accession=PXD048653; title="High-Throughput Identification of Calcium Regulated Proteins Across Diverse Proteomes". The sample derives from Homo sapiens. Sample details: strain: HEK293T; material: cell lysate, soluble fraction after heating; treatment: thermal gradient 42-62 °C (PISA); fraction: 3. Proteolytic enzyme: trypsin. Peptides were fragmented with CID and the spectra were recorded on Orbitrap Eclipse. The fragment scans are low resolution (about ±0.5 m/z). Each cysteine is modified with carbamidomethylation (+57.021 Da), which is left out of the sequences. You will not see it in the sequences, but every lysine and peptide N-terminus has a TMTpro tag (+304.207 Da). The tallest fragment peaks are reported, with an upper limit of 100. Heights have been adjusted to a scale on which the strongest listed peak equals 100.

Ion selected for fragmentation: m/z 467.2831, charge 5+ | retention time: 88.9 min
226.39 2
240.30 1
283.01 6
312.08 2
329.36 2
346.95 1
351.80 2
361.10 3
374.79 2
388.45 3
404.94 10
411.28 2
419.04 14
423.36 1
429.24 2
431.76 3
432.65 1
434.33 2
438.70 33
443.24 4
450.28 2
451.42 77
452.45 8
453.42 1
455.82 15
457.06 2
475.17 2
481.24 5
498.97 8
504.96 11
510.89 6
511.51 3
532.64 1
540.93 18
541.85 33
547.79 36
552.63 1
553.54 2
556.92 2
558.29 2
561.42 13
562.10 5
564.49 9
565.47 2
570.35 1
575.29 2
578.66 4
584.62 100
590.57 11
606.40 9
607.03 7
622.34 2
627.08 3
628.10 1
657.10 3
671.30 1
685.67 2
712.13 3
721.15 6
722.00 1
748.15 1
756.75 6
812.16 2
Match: VKPFMTGAAEQIK (prob. 0.99)
Mods: only the fixed ones | Elemental formula: C88[13C]21H181N19[15N]6O27S | Calculated monoisotopic mass: 2331.3806 Da | Precursor error: -0.6 ppm | Matched intensity: 33% | Cleavages seen: 8 of 12 | Neutral mass: 2331.379 Da | Order not fixed by the main ion series: V1-K2, P3-F4, G7-A8, E10-Q11
Ion assignments: 419.04 = b2++, 451.42 = y1+, 452.45 = y1+ isotope, 510.89 = y7++, 540.93 = b4++, 561.42 = y8++, 564.49 = y2+, 565.47 = y2+ isotope, 606.40 = b5++, 627.08 = y9++, 657.10 = b6++, 721.15 = b8++, 756.75 = b9++